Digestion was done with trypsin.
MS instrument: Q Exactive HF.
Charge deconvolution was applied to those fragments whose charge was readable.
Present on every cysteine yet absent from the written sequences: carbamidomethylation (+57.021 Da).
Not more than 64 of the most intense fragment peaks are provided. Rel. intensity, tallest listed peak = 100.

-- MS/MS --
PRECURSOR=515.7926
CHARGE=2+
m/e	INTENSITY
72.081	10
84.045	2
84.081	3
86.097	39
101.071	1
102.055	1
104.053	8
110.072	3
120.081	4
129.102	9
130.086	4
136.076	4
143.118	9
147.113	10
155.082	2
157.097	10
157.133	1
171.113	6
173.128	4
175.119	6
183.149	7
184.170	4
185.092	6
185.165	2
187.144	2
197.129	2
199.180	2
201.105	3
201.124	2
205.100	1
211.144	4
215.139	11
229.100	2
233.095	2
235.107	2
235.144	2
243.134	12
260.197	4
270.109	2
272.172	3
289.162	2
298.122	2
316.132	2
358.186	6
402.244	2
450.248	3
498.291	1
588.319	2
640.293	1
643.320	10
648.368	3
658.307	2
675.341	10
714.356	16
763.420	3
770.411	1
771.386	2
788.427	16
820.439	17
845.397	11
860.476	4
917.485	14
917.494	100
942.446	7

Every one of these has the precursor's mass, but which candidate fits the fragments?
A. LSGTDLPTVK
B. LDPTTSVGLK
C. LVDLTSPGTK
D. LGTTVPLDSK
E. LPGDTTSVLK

E fits best.

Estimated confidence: near certain, 99%
Ions assigned: 72.081 [imm(V)] | 84.081 [imm(K-NH3)] | 86.097 [imm(L/I)] | 129.102 [y1-H2O] | 130.086 [y1-NH3] | 147.113 [y1] | 155.082 [internal PG] | 183.149 [a2] | 211.144 [b2] | 260.197 [y2] | 270.109 [internal PGD] | 450.248 [y9-H2O++] | 763.420 [y7] | 771.386 [b8] | 820.439 [y8] | 917.494 [y9]